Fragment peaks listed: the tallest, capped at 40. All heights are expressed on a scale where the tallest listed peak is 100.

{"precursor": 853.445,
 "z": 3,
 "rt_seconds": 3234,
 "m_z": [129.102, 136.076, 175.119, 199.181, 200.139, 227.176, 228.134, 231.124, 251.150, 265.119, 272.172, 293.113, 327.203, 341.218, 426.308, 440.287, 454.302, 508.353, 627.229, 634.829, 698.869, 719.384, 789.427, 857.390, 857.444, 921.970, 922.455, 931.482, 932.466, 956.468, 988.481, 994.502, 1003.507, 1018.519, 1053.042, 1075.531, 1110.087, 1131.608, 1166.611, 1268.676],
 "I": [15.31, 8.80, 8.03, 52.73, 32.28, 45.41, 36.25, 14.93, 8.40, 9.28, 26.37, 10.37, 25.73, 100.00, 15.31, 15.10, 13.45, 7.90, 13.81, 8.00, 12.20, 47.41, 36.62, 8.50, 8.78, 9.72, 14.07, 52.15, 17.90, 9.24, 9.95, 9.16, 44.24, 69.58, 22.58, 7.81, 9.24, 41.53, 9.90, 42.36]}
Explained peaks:
136.076 → imm(Y)
175.119 → y1
199.181 → a2
227.176 → b2
272.172 → y2
327.203 → internal NLV
341.218 → b3
426.308 → a4
440.287 → internal LNLV
454.302 → b4
634.829 → y11 2+
698.869 → y12 2+
719.384 → y6
Peptide: LLNLVYETTDKHLSPDGQYVPR (confidence 90%)
Mods: none | Formula: C115H180N30O36

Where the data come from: Sample: Homo sapiens. The sample: clinical group: histologically normal; time: fetal; material: gut; extract: basic reversed-phase peptide fractionation; method: basic reversed-phase fractionation, LTQ Orbitrap Elite; fraction: 02. Fragmentation by HCD.